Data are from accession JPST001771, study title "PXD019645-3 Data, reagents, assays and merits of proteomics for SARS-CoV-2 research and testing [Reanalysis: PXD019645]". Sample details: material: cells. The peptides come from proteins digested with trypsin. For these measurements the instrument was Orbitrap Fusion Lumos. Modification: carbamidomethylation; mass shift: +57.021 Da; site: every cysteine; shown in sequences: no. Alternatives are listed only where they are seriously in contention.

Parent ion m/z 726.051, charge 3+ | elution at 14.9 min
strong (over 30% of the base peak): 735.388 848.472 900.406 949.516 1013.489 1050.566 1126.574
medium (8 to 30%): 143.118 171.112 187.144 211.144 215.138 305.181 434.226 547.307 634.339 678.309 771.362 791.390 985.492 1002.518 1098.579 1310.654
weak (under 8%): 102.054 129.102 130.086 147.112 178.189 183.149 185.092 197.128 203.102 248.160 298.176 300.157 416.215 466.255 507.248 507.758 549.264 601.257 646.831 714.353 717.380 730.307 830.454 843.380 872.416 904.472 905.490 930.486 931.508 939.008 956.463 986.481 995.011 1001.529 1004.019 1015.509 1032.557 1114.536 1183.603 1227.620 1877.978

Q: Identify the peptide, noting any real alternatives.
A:
  GLEAERDELLTTLTSLEGTK, probability 99%

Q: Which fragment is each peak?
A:
m/z 1013.489: b9
m/z 735.388: y7
m/z 900.406: b8
m/z 1050.566: y10
m/z 1126.574: b10
m/z 848.472: y8
m/z 949.516: y9
m/z 634.339: y6
m/z 985.492: a9
m/z 143.118: a2
m/z 434.226: y4
m/z 1098.579: a10
m/z 305.181: y3
m/z 1310.654: b12-H2O
m/z 171.112: b2
m/z 547.307: y5
m/z 187.144: internal LT-CO
m/z 215.138: internal LT
m/z 771.362: b7
m/z 416.215: y4-H2O
m/z 185.092: internal TT-H2O
m/z 147.112: y1
m/z 931.508: y9-H2O
m/z 717.380: y7-H2O
m/z 1015.509: b19 2+
m/z 830.454: y8-H2O
m/z 102.054: immonium E
m/z 1227.620: b11
m/z 129.102: y1-H2O
m/z 248.160: y2
m/z 995.011: y18-NH3 2+
m/z 507.248: b9 2+
m/z 130.086: y1-NH3
m/z 197.128: internal LT-H2O
m/z 203.102: internal TT
m/z 300.157: b3
m/z 466.255: y9-H2O 2+
m/z 1032.557: y10-H2O
m/z 930.486: y17-NH3 2+

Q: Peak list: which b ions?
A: b2, b3, b7, b8, b9, b10, b11 and b19.

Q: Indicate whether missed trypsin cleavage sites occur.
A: The enzyme failed to cut after R6, giving a count of 1.

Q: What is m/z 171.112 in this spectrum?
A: m/z 171.112 = b2; the first 2 residues (GL), charge 1+.

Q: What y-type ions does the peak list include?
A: y1, y2, y3, y4, y5, y6, y7, y8, y9 and y10.